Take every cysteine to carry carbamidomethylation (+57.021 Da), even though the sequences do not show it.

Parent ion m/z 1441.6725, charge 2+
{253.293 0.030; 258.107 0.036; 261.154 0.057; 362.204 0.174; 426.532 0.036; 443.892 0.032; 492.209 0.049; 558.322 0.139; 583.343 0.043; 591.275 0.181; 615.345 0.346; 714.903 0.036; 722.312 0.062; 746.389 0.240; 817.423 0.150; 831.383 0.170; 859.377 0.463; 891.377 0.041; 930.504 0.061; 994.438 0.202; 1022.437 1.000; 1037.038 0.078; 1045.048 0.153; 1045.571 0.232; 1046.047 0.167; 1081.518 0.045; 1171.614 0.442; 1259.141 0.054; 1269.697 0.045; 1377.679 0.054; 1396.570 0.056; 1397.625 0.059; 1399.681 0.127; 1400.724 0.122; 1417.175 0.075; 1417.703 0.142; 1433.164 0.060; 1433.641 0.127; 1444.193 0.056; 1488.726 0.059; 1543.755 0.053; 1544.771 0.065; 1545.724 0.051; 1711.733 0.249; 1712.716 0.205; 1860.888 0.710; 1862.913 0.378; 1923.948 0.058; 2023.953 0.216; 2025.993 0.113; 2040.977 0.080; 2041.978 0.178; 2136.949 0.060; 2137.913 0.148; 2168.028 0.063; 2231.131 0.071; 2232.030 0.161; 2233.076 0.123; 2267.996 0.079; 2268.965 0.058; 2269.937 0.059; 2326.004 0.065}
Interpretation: AYEQVMHYPGYGSPMPGSLAMGPVTNK
Estimated confidence: very strong, 99%
Modified residues: none
Precursor mass error: +2.3 ppm
Neutral mass: 2881.330 Da
Peak annotations:
- EQ internal, 258.107
- y2, 261.154
- y3, 362.204
- b4, 492.209
- y5, 558.322
- b5, 591.275
- y6, 615.345
- b6, 722.312
- y7, 746.389
- y8, 817.423
- a7, 831.383
- b7, 859.377
- y9, 930.504
- a8, 994.438
- b8, 1022.437
- y12, 1171.614
- y26-NH3++, 1397.625
- parent-NH3++, 1433.164
- y16, 1543.755
- y16 iso1, 1544.771
- b15, 1711.733
- y19, 1860.888
- y20, 2023.953
- b20, 2136.949
- b21, 2267.996

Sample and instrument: The biological source of the sample is Homo sapiens. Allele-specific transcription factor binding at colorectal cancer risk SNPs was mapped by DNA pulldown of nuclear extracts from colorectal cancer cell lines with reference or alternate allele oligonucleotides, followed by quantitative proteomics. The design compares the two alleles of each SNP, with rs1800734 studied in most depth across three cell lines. Conditions of this sample: strain: LoVo. Digest: trypsin. The data were collected using HCD fragmentation.